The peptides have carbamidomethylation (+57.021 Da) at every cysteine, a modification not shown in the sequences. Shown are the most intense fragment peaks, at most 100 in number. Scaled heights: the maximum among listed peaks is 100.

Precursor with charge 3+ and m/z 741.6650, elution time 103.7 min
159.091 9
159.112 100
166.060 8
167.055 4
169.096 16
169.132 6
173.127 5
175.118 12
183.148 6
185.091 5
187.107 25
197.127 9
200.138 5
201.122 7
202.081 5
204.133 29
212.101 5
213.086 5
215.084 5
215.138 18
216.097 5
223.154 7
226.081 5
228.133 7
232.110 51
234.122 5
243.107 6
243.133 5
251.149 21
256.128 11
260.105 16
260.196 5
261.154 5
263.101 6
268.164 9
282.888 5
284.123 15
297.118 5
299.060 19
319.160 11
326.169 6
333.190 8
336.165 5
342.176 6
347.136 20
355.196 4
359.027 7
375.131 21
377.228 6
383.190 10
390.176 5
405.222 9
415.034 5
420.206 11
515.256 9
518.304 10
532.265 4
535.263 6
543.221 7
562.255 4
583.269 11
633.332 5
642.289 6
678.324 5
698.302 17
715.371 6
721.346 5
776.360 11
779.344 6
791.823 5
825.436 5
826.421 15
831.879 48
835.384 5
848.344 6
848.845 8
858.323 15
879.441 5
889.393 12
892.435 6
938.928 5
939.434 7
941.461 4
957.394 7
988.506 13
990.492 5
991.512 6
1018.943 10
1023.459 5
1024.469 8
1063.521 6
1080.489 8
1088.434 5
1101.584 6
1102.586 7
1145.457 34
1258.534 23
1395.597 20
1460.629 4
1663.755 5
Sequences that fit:
1) SVCVDPAVHLGMVCDYTDGK [0.99]
Mods: only the fixed ones; Chemical formula: C93H147N25O32S3; Precursor error: -3.3 ppm; Bonds covered: 15 of 19; From protein: Fatty acid synthase (FASN, A0A671VFH0); Taxon: Sparus aurata
Fragment matches: 159.112: a2; 169.096: b2-H2O; 185.091: internal-DP-CO; 187.107: b2; 204.133: y2; 213.086: internal-DP; 223.154: internal-HL-CO; 232.110: internal-VC-CO; 251.149: internal-HL; 260.105: internal-VC; 268.164: internal-PAV; 284.123: internal-DPA; 319.160: y3; 347.136: b3; 375.131: internal-CVD; 383.190: internal-VDPA; 405.222: internal-PAVH; 420.206: y4; 518.304: internal-PAVHL; 543.221: b5-H2O; 583.269: y5; 698.302: y6; 831.879: y15++; 858.323: y7; 889.393: y16++; 938.928: y17++; 939.434: y17++ 13C; 957.394: y8; 1018.943: y18++; 1088.434: y9; 1145.457: y10; 1258.534: y11; 1395.597: y12

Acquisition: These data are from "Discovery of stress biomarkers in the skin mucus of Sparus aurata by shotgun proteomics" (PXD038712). Sampled organism(s): Sparus aurata. Recorded for this sample: material: skin mucus; treatment: repeated net-handling. Proteolytic enzyme: trypsin. These spectra were measured on Q Exactive.